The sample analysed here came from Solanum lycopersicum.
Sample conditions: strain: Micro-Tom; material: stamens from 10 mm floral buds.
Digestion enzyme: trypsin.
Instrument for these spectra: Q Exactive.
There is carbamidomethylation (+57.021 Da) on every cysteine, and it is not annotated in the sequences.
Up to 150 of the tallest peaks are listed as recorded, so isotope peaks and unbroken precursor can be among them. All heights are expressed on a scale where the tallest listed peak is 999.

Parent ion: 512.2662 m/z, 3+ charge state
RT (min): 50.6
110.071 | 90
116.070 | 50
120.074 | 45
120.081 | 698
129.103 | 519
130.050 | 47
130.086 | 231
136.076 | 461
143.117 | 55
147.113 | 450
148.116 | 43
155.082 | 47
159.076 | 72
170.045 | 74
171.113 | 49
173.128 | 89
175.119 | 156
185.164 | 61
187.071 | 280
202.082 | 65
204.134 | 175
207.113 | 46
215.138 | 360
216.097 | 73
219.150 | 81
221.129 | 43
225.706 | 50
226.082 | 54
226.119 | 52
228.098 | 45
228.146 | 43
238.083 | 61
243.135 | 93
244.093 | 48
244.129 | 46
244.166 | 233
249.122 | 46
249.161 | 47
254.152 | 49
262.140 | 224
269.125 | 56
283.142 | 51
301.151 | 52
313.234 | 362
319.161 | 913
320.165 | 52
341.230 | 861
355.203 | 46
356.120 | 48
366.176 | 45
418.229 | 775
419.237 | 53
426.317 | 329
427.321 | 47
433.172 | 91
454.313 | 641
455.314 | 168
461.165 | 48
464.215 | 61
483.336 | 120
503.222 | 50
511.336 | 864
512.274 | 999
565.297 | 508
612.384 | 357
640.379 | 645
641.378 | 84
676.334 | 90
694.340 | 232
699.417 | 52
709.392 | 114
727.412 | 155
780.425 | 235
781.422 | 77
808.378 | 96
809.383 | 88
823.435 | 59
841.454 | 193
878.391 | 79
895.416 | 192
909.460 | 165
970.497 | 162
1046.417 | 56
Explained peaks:
ion	m/z
y1+	147.113
y2+	262.140
y3+	319.161
y4+	418.229
y5+	565.297
y6+	694.340
y7+	808.378
y8+	895.416
b2+	228.146
b3+	341.230
b4+	454.313
b6+	640.379
b7+	727.412
b8+	841.454
b9+	970.497
y1-H2O+	129.103
y1-NH3+	130.086
y2-H2O+	244.129
y3-H2O+	301.151
y6-H2O+	676.334
y8-NH3+	878.391
b4-NH3++	219.150
b7-H2O++	355.203
b8-H2O+	823.435
a3+	313.234
a4+	426.317
a6+	612.384
a7+	699.417
internal LG-CO	143.117
internal GE-CO	159.076
internal LG	171.113
internal GE	187.071
internal SN	202.082
internal NE-CO	216.097
internal NE-H2O	226.082
internal NE	244.093
immonium F	120.081
y1+ isotope	148.116
y3+ isotope	320.165
a4+ isotope	427.321
b4+ isotope	455.314
b6+ isotope	641.378
y7+ isotope	809.383
Hits:
- RAILGESNEFVGDK - 0.99
Modified residues: none | Molecular formula: C66H107N19O23 | Theoretical neutral mass: 1533.7787 Da | Error: -1.3 ppm | Intensity explained: 65% | Bonds covered: 11 of 13 | Protein match: Triosephosphate isomerase, cytosolic (LOC101260332, A0A3Q7FZI5) | Species: Solanum lycopersicum | Neutral mass: 1533.777 Da